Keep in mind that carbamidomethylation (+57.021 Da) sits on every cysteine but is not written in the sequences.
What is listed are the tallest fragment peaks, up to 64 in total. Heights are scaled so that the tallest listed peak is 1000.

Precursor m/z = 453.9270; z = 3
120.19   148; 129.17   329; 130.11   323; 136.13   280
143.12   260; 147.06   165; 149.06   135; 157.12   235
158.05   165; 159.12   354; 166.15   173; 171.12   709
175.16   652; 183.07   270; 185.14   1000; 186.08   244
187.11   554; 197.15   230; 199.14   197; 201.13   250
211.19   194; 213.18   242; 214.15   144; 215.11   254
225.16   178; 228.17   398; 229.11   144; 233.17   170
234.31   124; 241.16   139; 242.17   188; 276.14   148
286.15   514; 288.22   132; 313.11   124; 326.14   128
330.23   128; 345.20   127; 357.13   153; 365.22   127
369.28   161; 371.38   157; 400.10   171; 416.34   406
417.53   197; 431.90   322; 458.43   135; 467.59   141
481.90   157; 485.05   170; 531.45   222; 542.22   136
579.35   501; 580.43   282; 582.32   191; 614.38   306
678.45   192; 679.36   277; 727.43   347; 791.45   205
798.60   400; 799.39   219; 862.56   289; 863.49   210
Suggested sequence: LVDAVALM[Oxidation]DKLR - 0.99
Modified residues: oxidation on M8; Monoisotopic mass: 1358.7592 Da; Intensity explained: 24%; Bond coverage: 8 of 11; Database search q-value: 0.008; Source protein: Nucleoside triphosphate pyrophosphohydrolase (mazG, A0R3C4); Location: 87-98; Species: Mycolicibacterium smegmatis; Neutral mass: 1358.759 Da
Interpreted peaks:
157.12: y1-H2O
175.16: y1
185.14: a2
213.18: b2
288.22: y2
416.34: y3
431.90: y7^2+
531.45: y4
678.45: y5
791.45: y6
862.56: y7

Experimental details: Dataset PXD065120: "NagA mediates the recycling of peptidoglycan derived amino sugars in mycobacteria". Taxon: Mycolicibacterium smegmatis. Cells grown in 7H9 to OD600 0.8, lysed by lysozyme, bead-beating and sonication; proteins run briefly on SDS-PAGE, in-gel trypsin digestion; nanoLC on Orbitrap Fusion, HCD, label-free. Conditions of this sample: material: whole cells; medium: Middlebrook 7H9; time: mid-exponential phase (OD600 0.8); genotype: nagA deletion mutant. The proteins underwent trypsin digestion. Acquisition instrument: Orbitrap Fusion. Fragments were measured at unit resolution, so match them within 0.5 m/z.